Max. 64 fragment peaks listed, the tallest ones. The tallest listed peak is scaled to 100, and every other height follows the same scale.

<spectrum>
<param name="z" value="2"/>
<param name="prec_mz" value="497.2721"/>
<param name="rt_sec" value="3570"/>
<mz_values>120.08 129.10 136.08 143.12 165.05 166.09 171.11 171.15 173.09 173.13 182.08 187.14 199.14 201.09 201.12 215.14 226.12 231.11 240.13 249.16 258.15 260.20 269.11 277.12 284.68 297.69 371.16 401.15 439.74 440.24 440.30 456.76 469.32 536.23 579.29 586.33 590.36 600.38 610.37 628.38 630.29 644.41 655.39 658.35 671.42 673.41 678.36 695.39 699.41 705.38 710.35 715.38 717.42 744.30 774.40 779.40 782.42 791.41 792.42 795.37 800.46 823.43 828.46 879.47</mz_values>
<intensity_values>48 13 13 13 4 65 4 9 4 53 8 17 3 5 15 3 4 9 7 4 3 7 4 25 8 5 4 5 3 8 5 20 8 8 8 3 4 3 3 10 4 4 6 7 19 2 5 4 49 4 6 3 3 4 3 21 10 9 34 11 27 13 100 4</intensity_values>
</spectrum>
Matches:
* GLIRSTAEF - 0.99
Modifications: none
Molecular formula: C44H72N12O14
Error: +0.6 ppm
Intensity explained: 51%
Backbone bonds with an ion: 6 of 8
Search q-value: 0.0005
Species: Homo sapiens
Precursor neutral mass: 992.530 Da
Stretches of unproven order: G1-L2, S5-T6
Peak identities: 120.08 (F immonium), 143.12 (a2), 166.09 (y1), 171.11 (b2), 173.09 (internal TA), 201.09 (internal AE), 277.12 (y2-18), 440.30 (b4), 536.23 (y5-18), 600.38 (a6), 610.37 (b6-18), 628.38 (b6), 671.42 (a7), 699.41 (b7), 710.35 (y6), 800.46 (a8), 823.43 (y7), 828.46 (b8)

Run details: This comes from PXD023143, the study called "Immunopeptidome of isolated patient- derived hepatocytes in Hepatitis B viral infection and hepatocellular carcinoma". Species: Homo sapiens. Conditions of this sample: extract: HLA-I bound peptides (immunoprecipitation). The peptides went into the measurement without being digested by a protease. Fragmentation was carried out by HCD, with Orbitrap Fusion Lumos as the instrument.